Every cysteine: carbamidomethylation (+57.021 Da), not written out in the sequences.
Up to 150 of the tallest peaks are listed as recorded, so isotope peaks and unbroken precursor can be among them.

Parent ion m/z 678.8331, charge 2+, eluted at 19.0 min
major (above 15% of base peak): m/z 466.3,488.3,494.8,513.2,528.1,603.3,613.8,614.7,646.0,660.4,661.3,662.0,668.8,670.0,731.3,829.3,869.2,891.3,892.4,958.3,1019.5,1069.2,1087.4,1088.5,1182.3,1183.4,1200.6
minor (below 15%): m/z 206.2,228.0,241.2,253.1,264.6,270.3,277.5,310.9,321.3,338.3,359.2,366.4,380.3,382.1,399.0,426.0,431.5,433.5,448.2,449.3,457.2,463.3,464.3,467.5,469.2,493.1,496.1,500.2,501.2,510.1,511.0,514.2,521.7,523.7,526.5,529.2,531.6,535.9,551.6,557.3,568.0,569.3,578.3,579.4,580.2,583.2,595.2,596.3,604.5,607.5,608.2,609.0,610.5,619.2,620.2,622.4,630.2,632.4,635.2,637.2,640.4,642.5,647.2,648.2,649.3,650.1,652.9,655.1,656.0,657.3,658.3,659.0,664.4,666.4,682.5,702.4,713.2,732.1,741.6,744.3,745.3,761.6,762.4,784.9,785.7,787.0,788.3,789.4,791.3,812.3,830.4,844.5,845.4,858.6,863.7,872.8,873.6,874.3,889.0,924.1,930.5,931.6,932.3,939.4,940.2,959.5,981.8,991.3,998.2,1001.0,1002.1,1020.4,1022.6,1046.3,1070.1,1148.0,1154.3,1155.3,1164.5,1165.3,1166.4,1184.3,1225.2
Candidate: LREEFSEQYR 0.99
Modified residues: none; Formula: C59H89N17O20; Theoretical neutral mass: 1355.6470 Da; Error: +3.4 ppm; Matched intensity: 39%; Precursor neutral mass: 1355.652 Da
Fragment ions:
466.3: y3+
595.2: y4+
829.3: y6+
958.3: y7+
1087.4: y8+
399.0: b3+
528.1: b4+
891.3: b7+
1019.5: b8+
1182.3: b9+
448.2: y3-H2O+
812.3: y6-NH3+
253.1: b2-NH3+
382.1: b3-NH3+
657.3: b5-H2O+
744.3: b6-H2O+
874.3: b7-NH3+
1164.5: b9-H2O+
500.2: a4+
670.0: precursor-H2O++
467.5: y3+ isotope
529.2: b4+ isotope
830.4: y6+ isotope
892.4: b7+ isotope
959.5: y7+ isotope
1020.4: b8+ isotope
1088.5: y8+ isotope
1183.4: b9+ isotope

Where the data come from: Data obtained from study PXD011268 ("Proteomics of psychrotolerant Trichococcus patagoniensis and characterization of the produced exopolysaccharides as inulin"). In terms of species, the sample is from Trichococcus patagoniensis. Sample details: strain: DSM 18806T; material: cells; treatment: growth at 30 °C; extract: French press lysate, in-gel tryptic digest; fraction: gel slice d. The proteins underwent trypsin digestion. The measurements used LTQ Orbitrap as the mass spectrometer and CID for fragmentation. Low-resolution MS/MS; allow 0.5 m/z on fragment masses.